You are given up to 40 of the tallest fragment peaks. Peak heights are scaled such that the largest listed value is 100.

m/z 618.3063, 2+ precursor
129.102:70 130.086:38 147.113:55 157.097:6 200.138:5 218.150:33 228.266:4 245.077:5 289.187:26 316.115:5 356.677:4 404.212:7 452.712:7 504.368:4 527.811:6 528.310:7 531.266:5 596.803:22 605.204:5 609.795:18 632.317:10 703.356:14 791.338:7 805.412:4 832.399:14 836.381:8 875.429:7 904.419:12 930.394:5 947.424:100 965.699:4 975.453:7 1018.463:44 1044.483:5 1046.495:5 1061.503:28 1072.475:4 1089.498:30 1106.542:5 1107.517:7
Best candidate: (carb)-LSRMTAEDAAK
Conf.: 0.90
Theoretical neutral mass: 1234.5976 Da | Mass error: +0.4 ppm | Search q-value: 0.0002 | Neutral mass: 1234.598 Da
Assignments:
  147.113 y1 +K
  218.150 y2 +A
  289.187 y3 +A
  404.212 y4 +D
  836.381 y8
  157.097 b1 +(carb)-L
  531.266 b4 +SRM
  632.317 b5 +T
  703.356 b6 +A
  832.399 b7 +E
  947.424 b8 +D
  1018.463 b9 +A
  1089.498 b10 +A
  130.086 y1-NH3
  200.138 y2-H2O
  975.453 y9-NH3
  1061.503 y10-H2O
  930.394 b8-NH3
  1072.475 b10-NH3
  129.102 a1
  609.795 prec-NH3(2+)
  245.077 internal ED
  316.115 internal AED

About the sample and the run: The biological source of the sample is Trichoplusia ni. The sample: strain: High Five cells; material: purified recombinant human UBR4/KCMF1/CALM1 complex with copurified insect proteins; extract: HisTrap affinity and size-exclusion purification. Enzyme used for proteolysis: trypsin. Data were collected with HCD fragmentation on Orbitrap Exploris 480.